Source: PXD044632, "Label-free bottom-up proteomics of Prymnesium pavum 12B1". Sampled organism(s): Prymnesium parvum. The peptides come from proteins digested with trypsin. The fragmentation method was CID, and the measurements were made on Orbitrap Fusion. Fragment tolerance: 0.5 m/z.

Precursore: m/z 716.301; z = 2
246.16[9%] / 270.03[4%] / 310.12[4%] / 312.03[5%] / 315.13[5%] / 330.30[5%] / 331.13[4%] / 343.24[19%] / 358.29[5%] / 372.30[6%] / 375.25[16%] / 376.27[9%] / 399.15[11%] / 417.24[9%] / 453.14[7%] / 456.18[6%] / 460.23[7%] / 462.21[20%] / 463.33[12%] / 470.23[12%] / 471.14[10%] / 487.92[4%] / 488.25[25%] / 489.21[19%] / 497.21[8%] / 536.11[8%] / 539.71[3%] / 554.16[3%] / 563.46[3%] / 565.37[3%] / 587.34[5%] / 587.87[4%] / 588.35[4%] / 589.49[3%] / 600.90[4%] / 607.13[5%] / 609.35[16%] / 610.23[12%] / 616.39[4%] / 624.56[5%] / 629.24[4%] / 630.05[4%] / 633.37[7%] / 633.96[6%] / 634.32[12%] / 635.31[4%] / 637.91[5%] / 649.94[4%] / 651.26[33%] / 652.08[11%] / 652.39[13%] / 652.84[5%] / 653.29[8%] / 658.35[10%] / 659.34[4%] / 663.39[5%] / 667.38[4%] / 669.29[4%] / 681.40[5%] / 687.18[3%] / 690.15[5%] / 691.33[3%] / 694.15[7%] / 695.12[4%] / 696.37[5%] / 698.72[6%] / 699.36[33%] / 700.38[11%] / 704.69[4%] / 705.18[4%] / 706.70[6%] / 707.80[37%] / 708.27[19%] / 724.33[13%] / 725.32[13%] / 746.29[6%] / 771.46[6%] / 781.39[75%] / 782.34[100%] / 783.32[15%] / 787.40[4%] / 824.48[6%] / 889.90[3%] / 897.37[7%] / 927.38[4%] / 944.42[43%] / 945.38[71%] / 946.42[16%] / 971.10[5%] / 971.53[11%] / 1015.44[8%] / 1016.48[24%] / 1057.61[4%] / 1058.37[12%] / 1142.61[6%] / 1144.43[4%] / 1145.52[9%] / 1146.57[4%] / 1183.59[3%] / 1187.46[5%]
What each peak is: 246.16 -> y2+, 375.25 -> y3+, 462.21 -> y4+, 609.35 -> y5+, 724.33 -> y6+, 781.39 -> y7+, 944.42 -> y8+, 1015.44 -> y9+, 1144.43 -> y10+, 417.24 -> b4+, 488.25 -> b5+, 651.26 -> b6+, 708.27 -> b7+, 927.38 -> y8-NH3+, 270.03 -> b3-H2O+, 399.15 -> b4-H2O+, 470.23 -> b5-H2O+, 460.23 -> a5+, 652.08 -> b6+ M+1
Suggested sequence: ASEEAYGDFSEAR (99%)
Elemental formula: C60H86N16O25
Theoretical neutral mass: 1430.5950 Da
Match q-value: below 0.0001
Taxon: Prymnesium parvum
Observed mass: 1430.587 Da
Residues the ladder does not order: A1-E3, A12-R13